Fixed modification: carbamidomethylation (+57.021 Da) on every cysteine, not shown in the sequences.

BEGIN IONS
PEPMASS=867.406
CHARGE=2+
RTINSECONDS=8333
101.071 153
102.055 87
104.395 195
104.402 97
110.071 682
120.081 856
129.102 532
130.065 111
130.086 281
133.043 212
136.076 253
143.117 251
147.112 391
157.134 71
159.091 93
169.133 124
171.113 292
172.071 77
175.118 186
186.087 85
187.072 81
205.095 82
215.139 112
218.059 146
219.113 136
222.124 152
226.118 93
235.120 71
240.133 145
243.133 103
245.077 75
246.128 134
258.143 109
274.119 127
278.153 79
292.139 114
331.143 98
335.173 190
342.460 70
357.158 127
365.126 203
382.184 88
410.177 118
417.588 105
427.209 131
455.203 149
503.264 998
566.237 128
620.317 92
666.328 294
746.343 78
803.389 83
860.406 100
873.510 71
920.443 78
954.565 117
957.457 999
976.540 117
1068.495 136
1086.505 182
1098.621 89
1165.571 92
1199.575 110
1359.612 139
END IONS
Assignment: VAFGCLEPGHYPAGMK [very strong]
Mods: only the fixed ones | Elemental formula: C78H116N20O21S2 | Matched intensity: 73% | Protein match: Copper-binding protein, plastocyanin/azurin family (L490_4405, A0ABR4RLE9) | Protein's organism: Bordetella bronchiseptica | Residues whose order the peaks leave open: V1-A2, F3-G4, P12-A13
Interpreted peaks: 147.112: y1, 278.153: y2, 335.173: y3, 503.264: y5, 666.328: y6, 803.389: y7, 860.406: y8, 957.457: y9, 1086.505: y10, 1199.575: y11, 1359.612: y12, 171.113: b2, 1068.495: b10, 129.102: y1-H2O, 130.086: y1-NH3, 143.117: a2, 205.095: internal-FG, 215.139: internal-LE-CO, 218.059: internal-GC, 219.113: internal-AF, 226.118: internal-PAG, 243.133: internal-LE, 246.128: internal-CL-CO, 274.119: internal-CL, 292.139: internal-PGH, 331.143: internal-GCL, 357.158: internal-PAGM, 365.126: internal-FGC, 455.203: internal-PGHY, 102.055: imm. E, 110.071: imm. H, 120.081: imm. F, 133.043: imm. C(cam), 136.076: imm. Y

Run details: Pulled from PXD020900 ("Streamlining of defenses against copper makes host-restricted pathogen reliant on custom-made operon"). The specimen is from Bordetella bronchiseptica. Experimental condition: material: cells; medium: Stainer-Scholte medium. Peptides were generated by digestion with trypsin. MS instrument: Q Exactive.